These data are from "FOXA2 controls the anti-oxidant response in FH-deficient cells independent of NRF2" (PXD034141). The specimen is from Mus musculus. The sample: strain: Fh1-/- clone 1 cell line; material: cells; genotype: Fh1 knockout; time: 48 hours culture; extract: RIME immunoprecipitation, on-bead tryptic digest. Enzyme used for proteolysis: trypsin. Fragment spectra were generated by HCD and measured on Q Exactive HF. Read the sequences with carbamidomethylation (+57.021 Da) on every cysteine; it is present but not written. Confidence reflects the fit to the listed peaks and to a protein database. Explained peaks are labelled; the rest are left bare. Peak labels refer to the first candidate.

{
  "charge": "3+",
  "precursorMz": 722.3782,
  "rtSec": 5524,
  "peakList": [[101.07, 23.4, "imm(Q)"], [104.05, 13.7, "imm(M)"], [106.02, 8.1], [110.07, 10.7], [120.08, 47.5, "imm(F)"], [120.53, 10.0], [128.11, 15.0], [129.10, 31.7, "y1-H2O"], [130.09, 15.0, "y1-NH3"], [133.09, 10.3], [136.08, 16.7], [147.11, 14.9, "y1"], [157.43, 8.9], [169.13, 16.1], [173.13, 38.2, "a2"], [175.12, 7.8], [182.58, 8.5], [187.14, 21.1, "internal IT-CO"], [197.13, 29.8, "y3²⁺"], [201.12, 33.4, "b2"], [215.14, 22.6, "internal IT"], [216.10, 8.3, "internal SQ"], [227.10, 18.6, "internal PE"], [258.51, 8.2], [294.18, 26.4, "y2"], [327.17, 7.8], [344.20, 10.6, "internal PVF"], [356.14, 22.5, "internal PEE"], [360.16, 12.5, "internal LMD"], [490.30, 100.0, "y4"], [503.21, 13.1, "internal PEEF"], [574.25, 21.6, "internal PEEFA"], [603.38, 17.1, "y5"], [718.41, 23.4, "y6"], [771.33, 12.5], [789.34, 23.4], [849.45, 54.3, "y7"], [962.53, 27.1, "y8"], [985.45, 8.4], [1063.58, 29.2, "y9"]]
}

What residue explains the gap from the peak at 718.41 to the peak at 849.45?
A gap of 131.04 fits methionine (M), residue mass 131.04.

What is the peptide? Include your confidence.
VTPEEFASQITLMDIPVFK
Confidence: very high, 99%
Also possible: n/a